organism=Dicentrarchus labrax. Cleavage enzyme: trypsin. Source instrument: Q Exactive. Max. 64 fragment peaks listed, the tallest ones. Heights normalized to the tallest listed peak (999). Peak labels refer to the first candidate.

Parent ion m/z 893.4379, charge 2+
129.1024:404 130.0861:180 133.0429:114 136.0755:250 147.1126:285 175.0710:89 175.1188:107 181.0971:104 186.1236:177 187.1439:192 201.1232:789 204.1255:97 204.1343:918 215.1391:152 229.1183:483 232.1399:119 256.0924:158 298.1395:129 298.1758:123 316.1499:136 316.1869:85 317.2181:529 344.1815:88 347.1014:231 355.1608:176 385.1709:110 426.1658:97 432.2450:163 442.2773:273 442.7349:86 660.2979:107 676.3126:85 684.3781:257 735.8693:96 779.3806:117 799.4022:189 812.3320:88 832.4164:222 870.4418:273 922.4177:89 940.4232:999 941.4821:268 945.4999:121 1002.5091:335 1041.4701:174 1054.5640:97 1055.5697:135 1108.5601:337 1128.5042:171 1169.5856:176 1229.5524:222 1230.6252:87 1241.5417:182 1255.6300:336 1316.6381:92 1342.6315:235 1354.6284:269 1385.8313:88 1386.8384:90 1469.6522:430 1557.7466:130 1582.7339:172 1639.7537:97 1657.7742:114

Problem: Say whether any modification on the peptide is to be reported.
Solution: None to report.

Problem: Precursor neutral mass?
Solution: That works out to 1784.861 Da: (m/z − 1.00728) × 2.

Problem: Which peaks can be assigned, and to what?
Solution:
y1 +K: 147.1126
y2 +G: 204.1343
y3 +L: 317.2181
y4 +D: 432.2450
y6 +ED: 676.3126
y7 +R: 832.4164
y8 +L: 945.4999
y9 +Y: 1108.5601
y10 +F: 1255.6300
y12^2 +SQ: 735.8693
y13 +S: 1557.7466
y13^2: 779.3806
b2 +DL: 229.1183
b3 +S: 316.1499
b11: 1354.6284
b12 +D: 1469.6522
b13 +L: 1582.7339
b14 +G: 1639.7537
y1-H2O: 129.1024
y1-NH3: 130.0861
y2-H2O: 186.1236
b3-H2O: 298.1395
b4-H2O: 385.1709
b6-H2O: 660.2979
a2: 201.1232
internal SS: 175.0710
imm(Y): 136.0755

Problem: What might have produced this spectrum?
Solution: DLSSQFYLREDDLGK (prob. 99%)
Apparently also in the isolation window: GEC(+57.02)VLTSTPPFYEC(+57.02)K [z=2] - b3 347.1014, y7 940.4232, y8 1041.4701, y9 1128.5042, y10 1229.5524, y11 1342.6315